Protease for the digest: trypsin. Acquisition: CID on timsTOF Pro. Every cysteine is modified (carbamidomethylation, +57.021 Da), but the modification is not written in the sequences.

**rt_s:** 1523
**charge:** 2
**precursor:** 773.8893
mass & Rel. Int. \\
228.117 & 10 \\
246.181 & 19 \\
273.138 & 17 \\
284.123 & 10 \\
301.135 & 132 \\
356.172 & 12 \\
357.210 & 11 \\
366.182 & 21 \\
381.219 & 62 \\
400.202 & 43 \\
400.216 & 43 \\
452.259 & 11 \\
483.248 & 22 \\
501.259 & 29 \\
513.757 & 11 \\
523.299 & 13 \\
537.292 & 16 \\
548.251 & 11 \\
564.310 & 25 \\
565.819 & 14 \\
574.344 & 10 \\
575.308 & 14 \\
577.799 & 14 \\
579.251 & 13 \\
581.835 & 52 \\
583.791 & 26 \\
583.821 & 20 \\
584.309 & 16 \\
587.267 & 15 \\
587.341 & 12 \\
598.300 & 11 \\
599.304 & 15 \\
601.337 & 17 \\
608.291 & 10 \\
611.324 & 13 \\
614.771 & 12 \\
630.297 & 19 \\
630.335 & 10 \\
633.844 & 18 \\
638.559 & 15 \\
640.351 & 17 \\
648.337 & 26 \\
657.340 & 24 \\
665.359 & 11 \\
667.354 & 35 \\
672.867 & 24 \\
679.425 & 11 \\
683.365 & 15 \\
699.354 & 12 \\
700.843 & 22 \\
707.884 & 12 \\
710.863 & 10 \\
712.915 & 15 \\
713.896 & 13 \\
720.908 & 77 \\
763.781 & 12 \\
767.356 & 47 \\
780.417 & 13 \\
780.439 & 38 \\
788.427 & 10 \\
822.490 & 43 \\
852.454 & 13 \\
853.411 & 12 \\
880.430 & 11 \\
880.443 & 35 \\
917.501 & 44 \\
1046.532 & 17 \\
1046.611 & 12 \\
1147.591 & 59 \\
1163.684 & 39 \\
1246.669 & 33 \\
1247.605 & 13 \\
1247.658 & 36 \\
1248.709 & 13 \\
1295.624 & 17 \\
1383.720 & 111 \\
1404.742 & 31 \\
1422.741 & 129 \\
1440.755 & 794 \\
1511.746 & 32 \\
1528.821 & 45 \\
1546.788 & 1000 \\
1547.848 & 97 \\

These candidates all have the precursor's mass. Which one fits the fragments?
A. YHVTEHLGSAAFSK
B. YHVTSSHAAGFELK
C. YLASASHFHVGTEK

Final answer: A, YHVTEHLGSAAFSK.

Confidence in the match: very high
Identified fragments:
273.14 a(2)
301.14 b(2)
381.22 y(3)
400.20 b(3)
452.26 y(4)
483.25 b(4)-H2O
501.26 b(4)
523.30 y(5)
583.79 b(11)++
630.30 b(5)
667.35 y(7)
683.37 y(13)-H2O++
700.84 b(13)++
767.36 b(6)
780.44 y(8)
880.43 b(7)
917.50 y(9)
1046.53 y(10)
1147.59 y(11)
1246.67 y(12)
1295.62 b(12)-H2O
1383.72 y(13)
1546.79 prec